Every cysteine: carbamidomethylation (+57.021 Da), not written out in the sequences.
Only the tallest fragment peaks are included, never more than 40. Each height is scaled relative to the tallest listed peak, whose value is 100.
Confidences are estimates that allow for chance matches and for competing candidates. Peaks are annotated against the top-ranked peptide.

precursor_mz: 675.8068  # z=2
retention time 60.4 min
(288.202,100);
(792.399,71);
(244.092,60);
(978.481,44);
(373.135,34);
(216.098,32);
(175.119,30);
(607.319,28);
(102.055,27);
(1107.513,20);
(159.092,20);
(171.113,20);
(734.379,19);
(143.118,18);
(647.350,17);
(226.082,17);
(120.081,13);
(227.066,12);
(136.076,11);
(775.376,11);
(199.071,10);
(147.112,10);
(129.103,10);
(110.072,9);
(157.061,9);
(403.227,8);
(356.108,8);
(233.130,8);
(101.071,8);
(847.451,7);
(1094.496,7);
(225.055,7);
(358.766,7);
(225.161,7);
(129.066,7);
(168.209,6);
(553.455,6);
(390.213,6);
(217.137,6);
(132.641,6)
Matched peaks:
  175.119 y1
  288.202 y2
  403.227 y3
  607.319 y5
  792.399 y7
  978.481 y8
  1107.513 y9
  244.092 b2
  373.135 b3
  775.376 y7-NH3
  226.082 b2-H2O
  227.066 b2-NH3
  356.108 b3-NH3
  216.098 a2
  101.071 immonium Q
  102.055 immonium E
  120.081 immonium F
  159.092 immonium W
Shortlist:
* NEEWGQGFDLR [firm]
Elemental formula: C59H83N17O20 | Share of listed intensity explained: 72% | Bonds covered: 7 of 10 | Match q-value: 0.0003 | Observed mass: 1349.599 Da | Order not fixed by the main ion series: N1-E2, G5-Q6, G7-F8

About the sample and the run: The peptides result from digestion with trypsin. Fragmentation was carried out by HCD, with Q Exactive as the instrument.